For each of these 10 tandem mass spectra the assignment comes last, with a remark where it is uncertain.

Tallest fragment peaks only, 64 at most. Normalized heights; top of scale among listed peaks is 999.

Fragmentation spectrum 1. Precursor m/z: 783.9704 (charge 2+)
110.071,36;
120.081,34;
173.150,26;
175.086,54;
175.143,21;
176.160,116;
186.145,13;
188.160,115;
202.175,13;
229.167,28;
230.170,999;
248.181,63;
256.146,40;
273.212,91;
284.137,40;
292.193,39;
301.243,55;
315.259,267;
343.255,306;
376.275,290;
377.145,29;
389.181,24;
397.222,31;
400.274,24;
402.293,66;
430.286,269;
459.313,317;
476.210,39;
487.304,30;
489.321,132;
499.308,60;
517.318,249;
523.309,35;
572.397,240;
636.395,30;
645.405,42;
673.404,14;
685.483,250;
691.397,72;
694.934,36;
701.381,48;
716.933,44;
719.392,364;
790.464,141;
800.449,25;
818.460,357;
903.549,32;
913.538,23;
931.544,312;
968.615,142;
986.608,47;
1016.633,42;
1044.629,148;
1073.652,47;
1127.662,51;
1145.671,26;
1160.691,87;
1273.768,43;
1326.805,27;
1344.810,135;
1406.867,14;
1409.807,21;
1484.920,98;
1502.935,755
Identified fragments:
- whole tag, 230.170
- a1, 315.259
- b1, 343.255
- y1, 376.275
- internal SSW[+15.9949], 377.145
- internal SW[+15.9949]V, 389.181
- a2, 402.293
- b2, 430.286
- y2-CH4SO, 459.313
- internal SSW[+15.9949]V, 476.210
- a3, 489.321
- b3-H2O, 499.308
- b3, 517.318
- y2, 523.309
- y3-CH4SO, 572.397
- y3, 636.395
- y4-CH4SO, 685.483
- a4, 691.397
- b4-H2O, 701.381
- b4, 719.392
- a5, 790.464
- b5-H2O, 800.449
- b5, 818.460
- a6, 903.549
- b6-H2O, 913.538
- b6, 931.544
- a7, 1016.633
- b7, 1044.629
- y7-CH4SO, 1073.652
- b8-CH4SO, 1127.662
- y8-CH4SO, 1160.691
Shortlist: {"[+229.1629]-LSSW[+15.9949]VLLM[+15.9949]K[+229.1629]": "90%"}
Theoretical neutral mass: 1565.9257 Da; Bond coverage: 8 of 8; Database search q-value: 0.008; Order not fixed by the main ion series: none

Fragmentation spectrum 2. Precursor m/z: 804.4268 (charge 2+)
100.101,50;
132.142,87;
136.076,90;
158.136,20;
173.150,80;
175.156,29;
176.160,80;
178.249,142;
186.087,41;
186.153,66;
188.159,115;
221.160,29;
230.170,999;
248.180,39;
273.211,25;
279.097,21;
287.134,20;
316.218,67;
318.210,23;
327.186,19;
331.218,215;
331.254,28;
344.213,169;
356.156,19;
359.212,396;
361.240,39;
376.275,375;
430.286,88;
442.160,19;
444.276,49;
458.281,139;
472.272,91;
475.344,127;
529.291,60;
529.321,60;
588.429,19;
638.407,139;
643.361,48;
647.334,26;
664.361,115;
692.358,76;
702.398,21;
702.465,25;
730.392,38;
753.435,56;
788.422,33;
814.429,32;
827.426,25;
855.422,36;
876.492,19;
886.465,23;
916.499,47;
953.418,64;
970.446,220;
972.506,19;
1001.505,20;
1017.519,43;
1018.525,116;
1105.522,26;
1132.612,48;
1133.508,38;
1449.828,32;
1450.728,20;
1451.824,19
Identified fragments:
- Imm-Y, 136.076
- whole tag, 230.170
- a1, 316.218
- b1, 344.213
- y1, 376.275
- internal YYD, 442.160
- a2, 444.276
- b2, 472.272
- y2, 475.344
- b3, 529.291
- y3, 638.407
- a4, 664.361
- b4, 692.358
- y4, 753.435
- a5, 827.426
- b5, 855.422
- y5, 916.499
- b6-NH3, 953.418
- b6, 970.446
- a7, 1105.522
- b7, 1133.508
Shortlist: {"[+229.1629]-NQGYYDYVK[+229.1629]": "99%"}
Theoretical neutral mass: 1606.8397 Da; Bond coverage: 8 of 8; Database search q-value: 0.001; Order not fixed by the main ion series: none

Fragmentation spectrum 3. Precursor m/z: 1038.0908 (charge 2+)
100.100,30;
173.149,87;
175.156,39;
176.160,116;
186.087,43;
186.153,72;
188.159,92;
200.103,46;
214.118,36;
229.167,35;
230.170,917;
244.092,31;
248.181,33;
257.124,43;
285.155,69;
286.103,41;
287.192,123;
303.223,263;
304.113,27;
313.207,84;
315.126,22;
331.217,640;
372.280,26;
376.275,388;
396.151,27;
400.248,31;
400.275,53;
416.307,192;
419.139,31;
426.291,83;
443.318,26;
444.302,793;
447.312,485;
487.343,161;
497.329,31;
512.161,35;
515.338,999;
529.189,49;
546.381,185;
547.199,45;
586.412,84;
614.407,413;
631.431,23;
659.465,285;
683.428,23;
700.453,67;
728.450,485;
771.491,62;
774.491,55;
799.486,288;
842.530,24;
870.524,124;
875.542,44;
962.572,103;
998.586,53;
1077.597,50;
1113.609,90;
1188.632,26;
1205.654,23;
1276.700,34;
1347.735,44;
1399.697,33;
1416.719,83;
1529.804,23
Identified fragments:
- internal NA, 186.087
- internal AQ, 200.103
- internal VN, 214.118
- whole tag, 230.170
- internal QD, 244.092
- internal NAA, 257.124
- internal AVN, 285.155
- internal DST-H2O, 286.103
- a1, 303.223
- internal DST, 304.113
- b1, 331.217
- y1, 376.275
- a2, 416.307
- internal DSTD, 419.139
- b2-H2O, 426.291
- b2, 444.302
- y2, 447.312
- a3, 487.343
- b3-H2O, 497.329
- b3, 515.338
- y3, 546.381
- a4, 586.412
- b4, 614.407
- y4, 659.465
- a5, 700.453
- b5, 728.450
- a6, 771.491
- y5, 774.491
- b6, 799.486
- a7, 842.530
- b7, 870.524
- y6, 875.542
- y7, 962.572
- b8, 998.586
- y8, 1077.597
- b9, 1113.609
- y9-NH3, 1188.632
- y9, 1205.654
- y10, 1276.700
- y11, 1347.735
- b12-NH3, 1399.697
- b12, 1416.719
- b13, 1529.804
Shortlist: {"[+229.1629]-TLAVNAAQDSTDLVAK[+229.1629]": "99%"}
Theoretical neutral mass: 2074.1676 Da; Bond coverage: 15 of 15; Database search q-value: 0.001; Order not fixed by the main ion series: none

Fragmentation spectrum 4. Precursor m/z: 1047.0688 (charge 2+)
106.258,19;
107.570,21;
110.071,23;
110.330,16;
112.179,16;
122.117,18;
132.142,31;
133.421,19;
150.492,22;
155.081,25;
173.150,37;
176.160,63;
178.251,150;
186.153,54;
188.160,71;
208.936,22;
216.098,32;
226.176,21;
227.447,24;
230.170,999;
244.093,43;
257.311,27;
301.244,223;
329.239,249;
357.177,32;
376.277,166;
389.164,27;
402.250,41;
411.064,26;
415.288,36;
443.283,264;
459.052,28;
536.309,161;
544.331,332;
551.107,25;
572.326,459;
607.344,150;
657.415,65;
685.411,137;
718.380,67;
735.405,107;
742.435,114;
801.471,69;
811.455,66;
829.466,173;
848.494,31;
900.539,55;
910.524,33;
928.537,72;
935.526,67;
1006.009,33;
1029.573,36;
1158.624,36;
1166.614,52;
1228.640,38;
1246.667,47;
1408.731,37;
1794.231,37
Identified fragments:
- internal NQ[+0.9840]-CO, 216.098
- whole tag, 230.170
- internal NQ[+0.9840], 244.093
- a1, 301.244
- b1, 329.239
- internal NQ[+0.9840]I, 357.177
- y1, 376.277
- a2, 415.288
- b2, 443.283
- y2, 536.309
- a3, 544.331
- b3, 572.326
- y3, 607.344
- a4, 657.415
- b4, 685.411
- y4-NH3, 718.380
- y4, 735.405
- b5, 742.435
- a6, 801.471
- b6-H2O, 811.455
- b6, 829.466
- y5, 848.494
- a7, 900.539
- b7-H2O, 910.524
- b7, 928.537
- y6, 935.526
- b8, 1029.573
- b9, 1158.624
- b10-NH3, 1228.640
- y9-H2O, 1246.667
- y11, 1408.731
Shortlist: {"[+229.1629]-VNQ[+0.9840]IGSVTESLQAC[+57.0215]K[+229.1629]": "85%", "[+229.1629]-VNQ[+0.9840]IGSVTESIQAC[+57.0215]K[+229.1629]": "15%"}
Theoretical neutral mass: 2092.1240 Da; Bond coverage: 14 of 14; Order not fixed by the main ion series: none

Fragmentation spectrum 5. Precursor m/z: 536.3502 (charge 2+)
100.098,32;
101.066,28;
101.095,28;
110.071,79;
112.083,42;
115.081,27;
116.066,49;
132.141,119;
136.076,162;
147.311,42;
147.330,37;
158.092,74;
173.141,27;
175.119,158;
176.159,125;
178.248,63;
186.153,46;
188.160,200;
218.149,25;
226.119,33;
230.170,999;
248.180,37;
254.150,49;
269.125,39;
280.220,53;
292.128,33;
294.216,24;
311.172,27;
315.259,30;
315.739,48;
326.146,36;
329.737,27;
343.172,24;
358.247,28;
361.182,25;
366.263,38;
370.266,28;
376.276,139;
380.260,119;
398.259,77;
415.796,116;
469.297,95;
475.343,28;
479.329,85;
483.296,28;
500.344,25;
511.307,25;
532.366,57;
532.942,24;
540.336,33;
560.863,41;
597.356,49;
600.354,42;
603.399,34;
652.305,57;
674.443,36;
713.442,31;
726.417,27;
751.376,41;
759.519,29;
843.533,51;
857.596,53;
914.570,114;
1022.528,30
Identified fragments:
- whole tag, 230.170
- a2, 370.266
- y1, 376.276
- b2, 398.259
- b3, 469.297
- y2, 475.343
- y3, 532.366
- b4, 540.336
- b5, 597.356
- y4, 603.399
- y5, 674.443
Shortlist: {"[+229.1629]-PAAAGVK[+229.1629]": "65%", "another sequence or form": "35%"}

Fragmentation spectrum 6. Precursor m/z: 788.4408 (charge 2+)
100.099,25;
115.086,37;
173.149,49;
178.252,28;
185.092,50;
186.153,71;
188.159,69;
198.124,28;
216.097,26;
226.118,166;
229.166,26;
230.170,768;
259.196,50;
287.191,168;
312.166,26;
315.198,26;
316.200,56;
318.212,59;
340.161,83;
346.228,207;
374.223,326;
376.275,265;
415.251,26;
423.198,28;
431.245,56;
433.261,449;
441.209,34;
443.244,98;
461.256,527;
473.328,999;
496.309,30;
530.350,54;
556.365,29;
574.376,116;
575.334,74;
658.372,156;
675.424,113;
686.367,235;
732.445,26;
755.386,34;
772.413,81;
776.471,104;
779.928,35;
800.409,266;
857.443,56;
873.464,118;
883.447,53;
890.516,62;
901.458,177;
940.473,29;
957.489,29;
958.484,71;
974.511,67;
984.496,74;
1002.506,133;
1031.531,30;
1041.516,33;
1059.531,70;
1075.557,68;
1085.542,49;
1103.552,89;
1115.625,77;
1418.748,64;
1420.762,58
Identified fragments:
- internal SP, 185.092
- internal PQ-CO, 198.124
- internal NT, 216.097
- internal PQ, 226.118
- whole tag, 230.170
- a1, 259.196
- b1, 287.191
- internal PQN, 340.161
- a2, 346.228
- b2, 374.223
- y1, 376.275
- a3, 433.261
- internal PQNT, 441.209
- b3-H2O, 443.244
- b3, 461.256
- y2, 473.328
- y3-H2O, 556.365
- y3, 574.376
- a5, 658.372
- y4, 675.424
- b5, 686.367
- a6, 772.413
- y5, 776.471
- parent-NH3++, 779.928
- b6, 800.409
- a7, 873.464
- b7-H2O, 883.447
- y6, 890.516
- b7, 901.458
- a8, 974.511
- b8-H2O, 984.496
- b8, 1002.506
- a9, 1075.557
- b9-H2O, 1085.542
- b9, 1103.552
- y8, 1115.625
Shortlist: {"[+229.1629]-GSSPQNTTTPK[+229.1629]": "99%"}
Theoretical neutral mass: 1574.8670 Da; Bond coverage: 9 of 10; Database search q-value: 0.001; Order not fixed by the main ion series: P4-Q5

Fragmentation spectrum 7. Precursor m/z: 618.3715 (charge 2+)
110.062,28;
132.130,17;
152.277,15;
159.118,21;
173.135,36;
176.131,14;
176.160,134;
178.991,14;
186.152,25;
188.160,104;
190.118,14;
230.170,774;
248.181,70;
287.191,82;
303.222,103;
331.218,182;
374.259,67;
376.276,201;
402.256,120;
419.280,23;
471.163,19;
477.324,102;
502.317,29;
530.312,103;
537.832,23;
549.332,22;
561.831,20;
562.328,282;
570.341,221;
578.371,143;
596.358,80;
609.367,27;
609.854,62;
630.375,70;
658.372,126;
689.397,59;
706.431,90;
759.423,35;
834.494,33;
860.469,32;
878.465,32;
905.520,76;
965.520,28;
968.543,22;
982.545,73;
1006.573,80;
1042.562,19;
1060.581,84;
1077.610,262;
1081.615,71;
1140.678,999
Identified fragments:
- whole tag, 230.170
- a1, 303.222
- b1, 331.218
- a2, 374.259
- y1, 376.276
- b2, 402.256
- y2, 477.324
- a3, 502.317
- b3, 530.312
- y3, 578.371
- parent-H2O++, 609.367
- parent-NH3++, 609.854
- a4, 630.375
- b4, 658.372
- y4-NH3, 689.397
- y4, 706.431
- b5, 759.423
- y5, 834.494
- b6, 860.469
- y6, 905.520
Shortlist: {"[+229.1629]-TAQQTTK[+229.1629]": "99%"}
Theoretical neutral mass: 1234.7287 Da; Bond coverage: 6 of 6; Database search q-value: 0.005; Order not fixed by the main ion series: none

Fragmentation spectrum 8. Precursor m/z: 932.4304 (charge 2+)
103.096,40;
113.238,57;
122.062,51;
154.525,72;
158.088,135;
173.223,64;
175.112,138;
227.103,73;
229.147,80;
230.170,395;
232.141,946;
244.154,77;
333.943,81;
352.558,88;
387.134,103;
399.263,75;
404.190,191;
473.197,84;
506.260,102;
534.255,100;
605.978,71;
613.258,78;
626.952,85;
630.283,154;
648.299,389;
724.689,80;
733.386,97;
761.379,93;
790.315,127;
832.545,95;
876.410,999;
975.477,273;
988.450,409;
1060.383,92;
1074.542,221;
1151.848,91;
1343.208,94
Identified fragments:
- internal PE, 227.103
- whole tag, 230.170
- y2, 232.141
- internal C[+57.0215]PE, 387.134
- y4, 404.190
- a3, 506.260
- b3, 534.255
- y6-NH3, 613.258
- y6, 630.283
- b4, 648.299
- a5, 733.386
- b5, 761.379
- y7, 790.315
- b6, 876.410
- b7, 975.477
- y9, 988.450
- b8, 1074.542
Shortlist: {"[+229.1629]-GSC[+57.0215]NIDVVC[+57.0215]PEGDGR": "99%"}
Theoretical neutral mass: 1862.8454 Da; Bond coverage: 9 of 14; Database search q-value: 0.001; Order not fixed by the main ion series: G1-C3, P10-E11, G12-D13, G14-R15

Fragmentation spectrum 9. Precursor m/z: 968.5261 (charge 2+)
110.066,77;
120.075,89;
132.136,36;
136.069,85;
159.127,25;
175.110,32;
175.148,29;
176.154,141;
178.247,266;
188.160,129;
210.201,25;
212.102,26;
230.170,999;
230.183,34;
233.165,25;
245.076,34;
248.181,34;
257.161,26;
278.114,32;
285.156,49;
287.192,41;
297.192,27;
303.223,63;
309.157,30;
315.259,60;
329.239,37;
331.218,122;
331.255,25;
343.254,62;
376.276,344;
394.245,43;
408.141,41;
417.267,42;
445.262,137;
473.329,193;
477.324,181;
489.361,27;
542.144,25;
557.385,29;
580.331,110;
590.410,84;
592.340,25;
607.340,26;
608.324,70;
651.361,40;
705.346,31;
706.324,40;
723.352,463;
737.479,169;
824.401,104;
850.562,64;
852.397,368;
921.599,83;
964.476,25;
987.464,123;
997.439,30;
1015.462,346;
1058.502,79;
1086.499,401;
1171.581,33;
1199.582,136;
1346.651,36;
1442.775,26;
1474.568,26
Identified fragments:
- whole tag, 230.170
- internal DE, 245.076
- internal NY, 278.114
- a1, 303.223
- b1, 331.218
- y1, 376.276
- internal YDE, 408.141
- a2, 417.267
- b2, 445.262
- y2, 477.324
- a3, 580.331
- y3, 590.410
- b3, 608.324
- b4-H2O, 705.346
- b4-NH3, 706.324
- b4, 723.352
- y4, 737.479
- a5, 824.401
- y5, 850.562
- b5, 852.397
- y6, 921.599
- a6, 987.464
- b6-H2O, 997.439
- b6, 1015.462
- a7, 1058.502
- b7, 1086.499
- a8, 1171.581
- b8, 1199.582
- b9, 1346.651
Shortlist: {"[+229.1629]-TNYDEYAIFLTK[+229.1629]": "99%"}
Theoretical neutral mass: 1935.0395 Da; Bond coverage: 11 of 11; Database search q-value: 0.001; Order not fixed by the main ion series: none

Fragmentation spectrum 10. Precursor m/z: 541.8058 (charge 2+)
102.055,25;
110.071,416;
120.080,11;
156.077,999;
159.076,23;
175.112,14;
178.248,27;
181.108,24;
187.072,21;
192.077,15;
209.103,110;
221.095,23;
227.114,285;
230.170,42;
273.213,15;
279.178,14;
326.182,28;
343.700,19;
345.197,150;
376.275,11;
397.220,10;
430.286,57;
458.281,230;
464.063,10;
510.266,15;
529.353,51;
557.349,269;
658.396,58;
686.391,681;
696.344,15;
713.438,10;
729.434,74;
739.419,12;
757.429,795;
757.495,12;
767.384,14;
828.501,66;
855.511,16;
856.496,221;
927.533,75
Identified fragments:
- Imm-E, 102.055
- Imm-H, 110.071
- y1, 156.077
- y2-H2O, 209.103
- y2, 227.114
- whole tag, 230.170
- y3, 326.182
- b1, 345.197
- y4, 397.220
- a2, 430.286
- b2, 458.281
- a3, 529.353
- b3, 557.349
- a4, 658.396
- b4, 686.391
- a5, 729.434
- b5-H2O, 739.419
- b5, 757.429
- a6, 828.501
- b6, 856.496
- b7, 927.533
Shortlist: {"[+229.1629]-DLVEAVAH": "99%"}
Theoretical neutral mass: 1081.5971 Da; Bond coverage: 7 of 7; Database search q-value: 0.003; Order not fixed by the main ion series: none

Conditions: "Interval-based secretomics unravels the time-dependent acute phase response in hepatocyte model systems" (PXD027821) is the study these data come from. The sample analysed here came from Homo sapiens. Enzyme: trypsin. MS instrument: Q Exactive.